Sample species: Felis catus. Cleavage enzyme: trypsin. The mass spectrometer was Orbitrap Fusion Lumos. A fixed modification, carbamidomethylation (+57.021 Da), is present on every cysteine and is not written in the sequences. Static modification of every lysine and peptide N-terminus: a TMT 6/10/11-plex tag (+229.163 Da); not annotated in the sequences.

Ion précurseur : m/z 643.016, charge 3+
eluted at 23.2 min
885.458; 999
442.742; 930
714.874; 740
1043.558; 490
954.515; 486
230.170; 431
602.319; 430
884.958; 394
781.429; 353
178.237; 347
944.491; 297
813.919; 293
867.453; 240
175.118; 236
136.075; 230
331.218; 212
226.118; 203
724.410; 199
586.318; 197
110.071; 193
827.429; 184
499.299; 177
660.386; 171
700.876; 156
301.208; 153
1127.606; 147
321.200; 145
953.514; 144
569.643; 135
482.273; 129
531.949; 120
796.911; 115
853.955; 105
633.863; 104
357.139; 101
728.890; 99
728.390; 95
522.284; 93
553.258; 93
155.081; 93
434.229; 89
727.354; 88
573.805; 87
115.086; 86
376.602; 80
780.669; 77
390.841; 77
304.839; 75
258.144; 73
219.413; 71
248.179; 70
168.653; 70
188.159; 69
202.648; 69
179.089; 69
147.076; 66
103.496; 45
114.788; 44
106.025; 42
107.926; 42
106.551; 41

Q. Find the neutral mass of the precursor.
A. M = (m/z − 1.00728) × 3 = 1926.026 Da.

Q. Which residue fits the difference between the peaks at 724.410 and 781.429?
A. The two peaks differ by 57.019; this matches glycine (G), residue mass 57.021.

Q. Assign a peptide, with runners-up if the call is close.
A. APSRQDVYGPQPQVR (confident)

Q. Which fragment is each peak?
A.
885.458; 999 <unknown>
442.742; 930 <b6++>
714.874; 740 <b11++>
1043.558; 490 <y9+>
954.515; 486 <unknown>
230.170; 431 <intact tag>
602.319; 430 <b9++>
884.958; 394 <unknown>
781.429; 353 <y7+>
178.237; 347 <unknown>
944.491; 297 <y8+>
813.919; 293 <y14++>
867.453; 240 <b6-NH3+>
175.118; 236 <y1+>
136.075; 230 <immonium Y>
331.218; 212 <unknown>
226.118; 203 <int(PQ)>
724.410; 199 <y6+>
586.318; 197 <unknown>
110.071; 193 <unknown>
827.429; 184 <b13++>
499.299; 177 <y4+>
660.386; 171 <unknown>
700.876; 156 <unknown>
301.208; 153 <b1+>
1127.606; 147 <unknown>
321.200; 145 <b4++>
953.514; 144 <unknown>
569.643; 135 <unknown>
482.273; 129 <y4-NH3+>
531.949; 120 <unknown>
796.911; 115 <unknown>
853.955; 105 <unknown>
633.863; 104 <unknown>
357.139; 101 <unknown>
728.890; 99 <unknown>
728.390; 95 <unknown>
522.284; 93 <y9++>
553.258; 93 <unknown>
155.081; 93 <int(GP)>
434.229; 89 <b6-NH3++>
727.354; 88 <unknown>
573.805; 87 <b8++>
115.086; 86 <unknown>
376.602; 80 <unknown>
780.669; 77 <unknown>
390.841; 77 <unknown>
304.839; 75 <unknown>
258.144; 73 <unknown>
219.413; 71 <unknown>
248.179; 70 <unknown>
168.653; 70 <unknown>
188.159; 69 <unknown>
202.648; 69 <unknown>
179.089; 69 <unknown>
147.076; 66 <unknown>
103.496; 45 <unknown>
114.788; 44 <unknown>
106.025; 42 <unknown>
107.926; 42 <unknown>
106.551; 41 <unknown>

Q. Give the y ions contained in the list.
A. y1, y4, y6, y7, y8, y9 and y14.

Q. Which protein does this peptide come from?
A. Catenin delta 1 (CTNND1, A0ABI8A0H2), residues 250 to 264.

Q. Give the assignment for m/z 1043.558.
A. The ion observed at m/z 1043.558 is y9+. It represents the last 9 residues (VYGPQPQVR), charge 1+.